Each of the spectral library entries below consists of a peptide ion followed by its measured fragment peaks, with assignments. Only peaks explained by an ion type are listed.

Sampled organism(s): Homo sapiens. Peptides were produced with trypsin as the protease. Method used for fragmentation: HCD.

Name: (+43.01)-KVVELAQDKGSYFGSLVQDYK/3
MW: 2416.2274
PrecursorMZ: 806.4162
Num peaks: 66
120.08 13 Imm-F
129.10 100 y1-H2O
130.09 8 y1-NH3
136.08 29 Imm-Y
147.11 20 y1
171.15 6 VV-CO internal
172.11 7 b1
199.14 7 VV internal
201.12 5 SL internal
215.14 6 EL-CO internal
228.13 5 VQ internal
229.12 12 VE internal
240.13 6 GSL-H2O internal
243.13 7 EL internal
243.18 13 a2
244.09 12 QD internal
244.13 6 DK internal
253.17 14 b2-H2O
254.15 9 b2-NH3
258.14 5 GSL internal
271.18 30 b2
292.16 5 y2-H2O
310.18 60 y2
313.19 5 LAQ internal
315.13 8 AQD internal
328.19 11 VVE internal
342.20 8 VEL internal
343.16 9 VQD internal
353.22 9 b3-NH3
357.21 5 GSLV internal
370.24 8 b3
374.21 5 y6-H2O++
407.16 4 QDY internal
407.19 4 y3-H2O
413.24 5 VELA internal
425.20 24 y3
428.21 6 LAQD internal
441.27 4 VVEL internal
482.26 6 b4-NH3
499.29 5 b4
535.25 5 y4-H2O
536.23 13 y4-NH3
553.26 21 y4
595.35 7 b5-NH3
612.37 5 b5
652.33 23 y5
666.38 6 b6-NH3
746.38 4 y13++
765.41 8 y6
803.89 5 y14++
852.45 11 y7
903.44 18 y16++
909.47 39 y8
959.98 6 y17++
960.48 9 y17++ iso1
1015.49 6 y18-H2O++
1024.50 9 y18++
1025.01 18 y18++ iso1
1056.54 27 y9
1065.52 5 y19-NH3++
1074.04 15 y19++
1219.60 13 y10
1306.63 13 y11
1363.65 27 y12
1491.75 10 y13
1606.77 8 y14
Probability: 99%

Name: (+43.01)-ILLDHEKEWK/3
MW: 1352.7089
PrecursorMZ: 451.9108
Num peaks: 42
101.11 1 Imm-K
110.07 12 Imm-H
129.10 100 a1
130.09 14 y1-NH3
147.11 16 y1
157.10 24 b1
159.09 7 Imm-W
199.18 22 LL-CO internal
201.12 2 LD-CO internal
225.10 2 DH-CO internal
227.18 5 LL internal
229.12 2 LD internal
253.09 7 DH internal
267.11 4 HE internal
270.18 1 b2
315.18 2 y2-H2O
316.16 3 y2-NH3
333.19 18 y2
366.18 4 LDH internal
369.18 1 EKE-H2O internal
382.14 4 DHE internal
387.19 1 EKE internal
395.21 1 HEK internal
419.72 4 y6-H2O++
428.72 15 y6++
444.23 4 y3-H2O
462.24 3 y3
477.23 4 y7-H2O++
479.26 2 LLDH internal
486.23 9 y7++
495.22 3 LDHE internal
510.23 2 DHEK internal
524.24 2 HEKE internal
533.77 5 y8-H2O++
542.78 13 y8++
590.33 7 y4
590.81 1 y9-NH3++
599.32 8 y9++
701.36 2 y5-H2O
719.37 6 y5
856.43 5 y6
971.46 6 y7
Probability: 99%